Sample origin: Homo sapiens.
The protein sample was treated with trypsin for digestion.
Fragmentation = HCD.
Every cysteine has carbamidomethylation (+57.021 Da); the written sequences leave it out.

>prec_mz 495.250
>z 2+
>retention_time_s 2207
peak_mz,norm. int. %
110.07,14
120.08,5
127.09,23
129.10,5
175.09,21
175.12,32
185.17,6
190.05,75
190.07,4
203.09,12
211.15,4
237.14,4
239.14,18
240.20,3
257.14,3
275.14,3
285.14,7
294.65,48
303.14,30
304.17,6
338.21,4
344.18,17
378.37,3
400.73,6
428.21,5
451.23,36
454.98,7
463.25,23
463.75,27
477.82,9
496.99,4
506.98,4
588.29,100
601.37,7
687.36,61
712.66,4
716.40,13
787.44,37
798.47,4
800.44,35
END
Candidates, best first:
- [Acetyl]-M[Oxidation]LVHFER (very high)
Mods: acetylation on the N-terminus and oxidation on M1
Chemical formula: C44H68N12O12S
Monoisotopic mass: 988.4800 Da
Explained intensity: 72%
Stretches of unproven order: none
Ion assignments:
imm. H: 110.07
imm. F: 120.08
y1: 175.12
b1: 190.05
internal VH: 237.14
b2-CH4SO: 239.14
internal HF-CO: 257.14
a2: 275.14
internal HF: 285.14
y4 2+: 294.65
b2: 303.14
y2: 304.17
b3-CH4SO: 338.21
y5 2+: 344.18
y6 2+: 400.73
y3: 451.23
parent-CH4SO 2+: 463.25
y4: 588.29
y5: 687.36
y6: 800.44